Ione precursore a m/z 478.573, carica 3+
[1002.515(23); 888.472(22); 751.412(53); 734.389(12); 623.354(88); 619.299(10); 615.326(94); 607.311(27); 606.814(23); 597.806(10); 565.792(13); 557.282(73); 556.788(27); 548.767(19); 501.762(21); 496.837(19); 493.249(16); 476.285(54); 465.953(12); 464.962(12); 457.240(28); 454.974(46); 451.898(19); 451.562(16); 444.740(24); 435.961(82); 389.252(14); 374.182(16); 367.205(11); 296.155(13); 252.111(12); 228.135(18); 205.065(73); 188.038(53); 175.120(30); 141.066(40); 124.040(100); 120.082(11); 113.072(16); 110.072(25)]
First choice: GM[Oxidation]VQNHQFSTLR, probability 99%
Molecular formula: C60H96N20O19S
Protein: A-kinase anchor protein 17A (AKAP17A, Q02040)
Organism: Homo sapiens
Observed mass: 1432.697 Da
Residues whose order the peaks leave open: G1-M2, T10-L11
Peaks accounted for: y1 (175.120), y3 (389.252), y4 (476.285), y5 (623.354), y6 (751.412), y7 (888.472), y7++ (444.740), y8 (1002.515), y8++ (501.762), y9++ (565.792), y10++ (615.326), b2 (205.065), y6-NH3 (734.389), y6-H2O++ (367.205), y8-NH3++ (493.249), y9-H2O++ (556.788), y9-NH3++ (557.282), y10-NH3++ (606.814), b2-CH4SO (141.066), b6-CH4SO (619.299), precursor-CH4SO+++ (457.240), internal VQ (228.135), internal NH (252.111), imm(H) (110.072), imm(F) (120.082), y10-NH3++ iso1 (607.311)

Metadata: Sample source (organism): Homo sapiens. The digesting enzyme was trypsin. Frag. method: HCD.